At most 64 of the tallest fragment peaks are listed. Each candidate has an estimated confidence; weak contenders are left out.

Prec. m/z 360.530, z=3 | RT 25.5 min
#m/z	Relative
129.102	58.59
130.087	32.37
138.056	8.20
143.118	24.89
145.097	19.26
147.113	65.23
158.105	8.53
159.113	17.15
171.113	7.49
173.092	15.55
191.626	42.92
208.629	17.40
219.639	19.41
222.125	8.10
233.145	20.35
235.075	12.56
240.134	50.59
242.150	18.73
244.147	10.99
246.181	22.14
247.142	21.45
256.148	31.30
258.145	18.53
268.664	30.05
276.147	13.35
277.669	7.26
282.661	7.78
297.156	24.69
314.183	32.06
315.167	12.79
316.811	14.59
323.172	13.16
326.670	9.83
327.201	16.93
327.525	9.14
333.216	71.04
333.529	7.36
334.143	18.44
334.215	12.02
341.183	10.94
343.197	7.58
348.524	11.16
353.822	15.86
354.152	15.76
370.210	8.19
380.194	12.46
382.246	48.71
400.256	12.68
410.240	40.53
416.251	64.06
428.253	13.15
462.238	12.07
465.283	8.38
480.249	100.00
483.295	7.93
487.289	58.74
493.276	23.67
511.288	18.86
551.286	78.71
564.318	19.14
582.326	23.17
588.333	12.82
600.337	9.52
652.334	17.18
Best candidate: EKGITAM[+15.9949]SVK
Confidence: 99%
Also possible: nothing close
Modified residues: oxidation on M7; Molecular formula: C45H82N12O16S; Theoretical neutral mass: 1078.5692 Da; Share of listed intensity explained: 66%; Bond coverage: 8 of 9; Source protein: Meiotic nuclear division protein 1 homolog (MND1, Q9BWT6); Position in protein: 39-48; Species: Homo sapiens
Peak assignments: y1-H2O (129.102); y1-NH3 (130.087); int(GI-CO) (143.118); int(TA-CO) (145.097); y1 (147.113); y3-H2O(2+) (158.105); int(GI) (171.113); int(TA) (173.092); int(M[+15.9949]S) (235.075); b2-H2O (240.134); y5-CH4SO(2+) (244.147); y2 (246.181); b5-H2O(2+) (256.148); b2 (258.145); y5(2+) (276.147); b3-H2O (297.156); b3 (315.167); y6(2+) (326.670); y3 (333.216); int(M[+15.9949]SV) (334.143); int(GITA) (343.197); a4 (400.256); b4-H2O (410.240); y4-CH4SO (416.251); b4 (428.253); y4-H2O (462.238); y4 (480.249); y5-CH4SO (487.289); b5-H2O (511.288); y5 (551.286); b6-H2O (582.326); y6-CH4SO (588.333); b6 (600.337); y6 (652.334)

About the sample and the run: The sample derives from Homo sapiens. The proteins had been digested by trypsin. MS2 fragmentation method: HCD.